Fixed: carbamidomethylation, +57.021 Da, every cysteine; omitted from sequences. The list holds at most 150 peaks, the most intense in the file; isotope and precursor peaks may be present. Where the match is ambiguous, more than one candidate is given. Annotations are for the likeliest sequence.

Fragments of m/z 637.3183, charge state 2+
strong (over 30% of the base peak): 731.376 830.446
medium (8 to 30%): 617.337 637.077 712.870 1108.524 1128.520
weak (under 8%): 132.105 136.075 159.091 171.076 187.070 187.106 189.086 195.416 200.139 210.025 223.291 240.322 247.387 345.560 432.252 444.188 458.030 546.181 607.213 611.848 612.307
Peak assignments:
  432.252 y4
  617.337 y6 +GQ
  731.376 y7 +N
  830.446 y8 +V
  187.070 b2 +GE
  444.188 b4 +AW
  159.091 imm. W
Candidate: GEAWVNGQSIGR
Match confidence: 90%
Mods: none | Theoretical neutral mass: 1272.6211 Da | Explained intensity: 61% | Bond coverage: 5 of 11 | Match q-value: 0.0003 | Precursor neutral mass: 1272.622 Da | Residues whose order the peaks leave open: G1-E2, A3-W4, G7-Q8, S9-R12

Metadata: Proteins were proteolysed with trypsin. The experiment used Q Exactive as its mass spectrometer.